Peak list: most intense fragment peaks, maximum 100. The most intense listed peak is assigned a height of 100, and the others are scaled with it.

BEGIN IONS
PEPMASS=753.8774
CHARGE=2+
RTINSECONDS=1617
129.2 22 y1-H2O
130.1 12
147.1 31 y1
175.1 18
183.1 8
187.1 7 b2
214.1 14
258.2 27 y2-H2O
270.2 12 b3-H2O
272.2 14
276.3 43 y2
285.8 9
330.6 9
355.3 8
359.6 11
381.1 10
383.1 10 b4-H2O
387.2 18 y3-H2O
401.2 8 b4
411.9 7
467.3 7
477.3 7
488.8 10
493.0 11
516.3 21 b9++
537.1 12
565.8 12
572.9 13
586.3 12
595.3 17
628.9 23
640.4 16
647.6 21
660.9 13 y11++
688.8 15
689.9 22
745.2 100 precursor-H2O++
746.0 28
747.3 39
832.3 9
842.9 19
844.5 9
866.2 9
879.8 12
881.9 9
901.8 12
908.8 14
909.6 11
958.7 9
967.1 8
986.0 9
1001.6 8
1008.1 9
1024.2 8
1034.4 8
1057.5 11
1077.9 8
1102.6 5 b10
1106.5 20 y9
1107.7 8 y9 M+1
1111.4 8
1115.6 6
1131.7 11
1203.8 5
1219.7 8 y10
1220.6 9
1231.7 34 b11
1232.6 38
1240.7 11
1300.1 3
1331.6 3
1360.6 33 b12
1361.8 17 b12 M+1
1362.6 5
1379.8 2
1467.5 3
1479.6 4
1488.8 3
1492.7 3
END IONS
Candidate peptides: {"EGTLMIRETAEEK": "almost certain"}
PTMs: none
Calculated monoisotopic mass: 1505.7396 Da
Precursor error: +0.5 ppm
Explained intensity: 39%
Backbone bonds with an ion: 7 of 12
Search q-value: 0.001
Measured neutral mass: 1505.740 Da
Order not shown by the fragments: E1-G2, M5-T9

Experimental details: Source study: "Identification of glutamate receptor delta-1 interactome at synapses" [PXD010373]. The sample comes from Mus musculus. The sample: strain: Swiss; material: brain synaptic membrane fraction; time: postnatal day 15; extract: immunoprecipitation, on-bead tryptic digest. enzyme=trypsin. Instrument: Orbitrap Fusion Lumos; fragmentation: HCD. Fragment m/z values are accurate only to about 0.5.